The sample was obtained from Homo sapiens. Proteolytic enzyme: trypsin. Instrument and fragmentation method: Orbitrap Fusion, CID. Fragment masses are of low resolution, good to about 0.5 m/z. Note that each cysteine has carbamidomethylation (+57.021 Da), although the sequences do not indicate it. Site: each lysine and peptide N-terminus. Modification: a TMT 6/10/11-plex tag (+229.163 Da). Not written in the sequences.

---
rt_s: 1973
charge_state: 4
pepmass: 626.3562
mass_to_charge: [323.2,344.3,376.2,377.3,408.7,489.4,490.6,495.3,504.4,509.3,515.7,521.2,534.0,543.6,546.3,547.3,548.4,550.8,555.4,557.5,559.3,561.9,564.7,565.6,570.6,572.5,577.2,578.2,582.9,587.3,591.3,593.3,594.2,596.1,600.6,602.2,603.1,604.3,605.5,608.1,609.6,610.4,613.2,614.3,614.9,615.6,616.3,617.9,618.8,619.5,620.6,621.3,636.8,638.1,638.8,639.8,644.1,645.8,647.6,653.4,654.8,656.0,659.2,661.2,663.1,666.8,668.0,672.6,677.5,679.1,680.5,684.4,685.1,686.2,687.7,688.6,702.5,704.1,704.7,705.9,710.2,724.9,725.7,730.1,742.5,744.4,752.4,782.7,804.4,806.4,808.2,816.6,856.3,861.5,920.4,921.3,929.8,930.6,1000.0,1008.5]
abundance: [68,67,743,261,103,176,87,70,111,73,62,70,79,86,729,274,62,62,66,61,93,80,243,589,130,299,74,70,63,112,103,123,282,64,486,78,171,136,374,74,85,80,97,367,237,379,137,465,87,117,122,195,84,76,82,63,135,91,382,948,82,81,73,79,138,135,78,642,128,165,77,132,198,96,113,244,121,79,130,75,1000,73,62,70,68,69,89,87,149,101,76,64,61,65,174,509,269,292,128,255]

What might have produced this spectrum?
TVLM(+15.99)NPNIASVQTNEVGLK - 99%

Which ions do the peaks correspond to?
- 376.2: y1
- 377.3: y1+i
- 489.4: y2
- 546.3: y3
- 547.3: y3+i
- 600.6: b9^2
- 744.4: y12^2
- 804.4: b5
- 929.8: b15^2

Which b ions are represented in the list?
b5, b9 and b15.

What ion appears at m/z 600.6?
The identity of the m/z 600.6 peak is b9^2: the first 9 residues (TVLMNPNIA), charge 2+.

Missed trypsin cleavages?
No missed sites.

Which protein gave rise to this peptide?
Carbamoyl-phosphate synthase [ammonia], mitochondrial (CPS1, P31327), residues 459 to 477.